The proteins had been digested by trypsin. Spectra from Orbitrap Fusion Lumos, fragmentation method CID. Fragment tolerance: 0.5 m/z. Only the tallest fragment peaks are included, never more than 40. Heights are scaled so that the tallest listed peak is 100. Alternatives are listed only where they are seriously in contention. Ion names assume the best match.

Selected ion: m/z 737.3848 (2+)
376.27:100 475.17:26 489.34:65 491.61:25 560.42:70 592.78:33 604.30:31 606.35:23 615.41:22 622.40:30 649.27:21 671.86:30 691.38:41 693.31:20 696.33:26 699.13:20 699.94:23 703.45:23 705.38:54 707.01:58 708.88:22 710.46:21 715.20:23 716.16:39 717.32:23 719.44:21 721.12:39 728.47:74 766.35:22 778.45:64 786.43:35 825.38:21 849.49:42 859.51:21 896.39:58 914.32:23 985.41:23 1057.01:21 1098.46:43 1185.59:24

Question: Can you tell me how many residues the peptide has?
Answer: Peptide length = 12 residues.

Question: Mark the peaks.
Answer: y1 at 376.27; y2 at 489.34; y3 at 560.42; y4 at 691.38; y5 at 778.45; y6 at 849.49; b7 at 696.33; b9 at 914.32; b10 at 985.41; b11 at 1098.46; b9-H2O at 896.39; precursor-H2O²⁺ at 728.47

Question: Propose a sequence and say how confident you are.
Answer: FFGDSAASMAIK[TMT6plex]
Certainty: very strong, 99%

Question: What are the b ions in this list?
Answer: b7, b9, b10 and b11.